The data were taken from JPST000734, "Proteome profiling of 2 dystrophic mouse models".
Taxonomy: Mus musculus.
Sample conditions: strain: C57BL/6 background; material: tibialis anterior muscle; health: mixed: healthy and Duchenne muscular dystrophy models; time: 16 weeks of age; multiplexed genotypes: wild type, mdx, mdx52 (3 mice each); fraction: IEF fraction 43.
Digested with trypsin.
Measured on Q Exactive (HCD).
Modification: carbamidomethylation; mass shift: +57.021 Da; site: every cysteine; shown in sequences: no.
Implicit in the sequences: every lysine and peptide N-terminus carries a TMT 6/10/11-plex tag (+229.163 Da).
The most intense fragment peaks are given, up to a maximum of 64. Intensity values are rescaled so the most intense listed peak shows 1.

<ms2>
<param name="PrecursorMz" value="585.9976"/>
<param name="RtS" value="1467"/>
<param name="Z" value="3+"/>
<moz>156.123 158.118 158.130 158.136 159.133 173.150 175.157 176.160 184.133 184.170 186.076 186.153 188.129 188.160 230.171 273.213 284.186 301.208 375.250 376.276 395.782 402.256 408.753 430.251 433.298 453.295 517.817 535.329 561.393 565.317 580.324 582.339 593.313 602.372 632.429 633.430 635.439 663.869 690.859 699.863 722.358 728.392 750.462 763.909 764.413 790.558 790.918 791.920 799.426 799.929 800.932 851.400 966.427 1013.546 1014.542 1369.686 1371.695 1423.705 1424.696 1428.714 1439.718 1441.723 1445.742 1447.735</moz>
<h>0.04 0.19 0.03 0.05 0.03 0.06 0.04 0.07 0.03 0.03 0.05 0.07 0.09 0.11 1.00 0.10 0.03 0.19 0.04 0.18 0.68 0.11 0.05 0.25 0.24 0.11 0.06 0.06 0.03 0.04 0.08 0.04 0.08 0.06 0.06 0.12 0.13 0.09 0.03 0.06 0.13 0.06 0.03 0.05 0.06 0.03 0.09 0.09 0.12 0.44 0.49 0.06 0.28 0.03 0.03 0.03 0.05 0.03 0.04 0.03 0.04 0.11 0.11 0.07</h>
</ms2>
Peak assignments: 230.17 intact tag, 273.21 a1, 301.21 b1, 376.28 y1, 395.78 y3++, 402.26 a2, 430.25 b2, 433.30 y2, 453.30 y4++, 517.82 y5++, 565.32 a3, 580.32 p-NH3+++, 582.34 y6++, 593.31 b3, 663.87 y7++, 690.86 b8++, 722.36 b4, 728.39 y8++, 790.56 y3, 851.40 b5, 966.43 b6
Sequence: AEYEEDKGK
Confidence: 99%
Next best: none in contention
Mods: only the fixed ones; Calculated mass: 1754.9659 Da; Bonds covered: 8 of 8; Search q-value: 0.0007; Organism: Mus musculus; Order not shown by the fragments: none